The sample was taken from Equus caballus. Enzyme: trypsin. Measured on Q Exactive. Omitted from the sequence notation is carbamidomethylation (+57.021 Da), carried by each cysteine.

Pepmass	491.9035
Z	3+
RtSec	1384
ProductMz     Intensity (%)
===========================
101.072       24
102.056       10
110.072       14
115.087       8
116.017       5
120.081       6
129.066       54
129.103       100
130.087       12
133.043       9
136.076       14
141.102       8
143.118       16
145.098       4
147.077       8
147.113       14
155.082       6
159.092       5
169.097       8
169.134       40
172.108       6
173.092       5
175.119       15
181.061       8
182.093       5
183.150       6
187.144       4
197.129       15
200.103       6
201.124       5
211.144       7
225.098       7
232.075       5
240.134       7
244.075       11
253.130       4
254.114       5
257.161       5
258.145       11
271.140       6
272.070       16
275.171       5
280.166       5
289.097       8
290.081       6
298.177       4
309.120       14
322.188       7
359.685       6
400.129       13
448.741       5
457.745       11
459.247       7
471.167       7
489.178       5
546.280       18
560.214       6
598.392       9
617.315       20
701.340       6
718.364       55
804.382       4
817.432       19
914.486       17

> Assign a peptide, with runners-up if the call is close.
ECQAAPVTASHFR (99%)

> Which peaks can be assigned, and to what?
| m/z | ion |
|---|---|
| 101.072 | imm(Q) |
| 102.056 | a_1 |
| 110.072 | imm(H) |
| 120.081 | imm(F) |
| 133.043 | imm(C(cam)) |
| 175.119 | y_1 |
| 240.134 | internal AAP |
| 271.140 | internal QAA |
| 272.070 | b_2-18 |
| 280.166 | internal PVT-18 |
| 290.081 | b_2 |
| 298.177 | internal PVT |
| 322.188 | y_2 |
| 359.685 | y_6^2+ |
| 400.129 | b_3-18 |
| 448.741 | y_8-18^2+ |
| 457.745 | y_8^2+ |
| 459.247 | y_3 |
| 471.167 | b_4-18 |
| 489.178 | b_4 |
| 546.280 | y_4 |
| 560.214 | b_5 |
| 617.315 | y_5 |
| 701.340 | y_6-17 |
| 718.364 | y_6 |
| 817.432 | y_7 |
| 914.486 | y_8 |